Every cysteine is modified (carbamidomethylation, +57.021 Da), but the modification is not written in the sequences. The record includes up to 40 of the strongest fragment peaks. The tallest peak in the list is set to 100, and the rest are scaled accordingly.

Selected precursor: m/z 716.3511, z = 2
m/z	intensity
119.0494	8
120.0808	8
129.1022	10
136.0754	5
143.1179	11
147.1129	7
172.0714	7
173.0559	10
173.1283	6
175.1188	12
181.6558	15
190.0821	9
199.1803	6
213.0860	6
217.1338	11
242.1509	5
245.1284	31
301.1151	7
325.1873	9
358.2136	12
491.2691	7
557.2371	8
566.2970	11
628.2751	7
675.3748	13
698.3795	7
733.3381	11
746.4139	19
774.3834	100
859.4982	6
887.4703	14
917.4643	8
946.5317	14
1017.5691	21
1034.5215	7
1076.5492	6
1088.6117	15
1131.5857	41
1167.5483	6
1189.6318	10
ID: DGQPFIPADCLAK (99%)
Matched intensity: 46%
Cleavages seen: 6 of 12
Protein match: Conserved hypothetical membrane protein (Rv1565c, O06625)
Location: 632-644
Precursor neutral mass: 1430.688 Da
Residues the ladder does not order: D1-G2, P4-F5, P7-D9, C10-A12
Identified fragments: y1 (147.1129); y4 (491.2691); y7 (774.3834); y8 (887.4703); y10 (1131.5857); y10++ (566.2970); b2 (173.0559); b3 (301.1151); y1-H2O (129.1022); internal PFI (358.2136); internal PADCL (557.2371); internal PADCLA (628.2751); immonium F (120.0808)
Apparently also in the isolation window: AGTLAASIAGQTLTR (2+), giving y1 (175.1188); y6 (675.3748); y7 (746.4139); y8 (859.4982); y9 (946.5317); y10 (1017.5691); y11 (1088.6117)

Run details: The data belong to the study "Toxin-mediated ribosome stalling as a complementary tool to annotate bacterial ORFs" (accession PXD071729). The analysed material came from Mycobacterium tuberculosis H37Rv. Peptides were produced with trypsin as the protease. Recorded on Orbitrap Eclipse.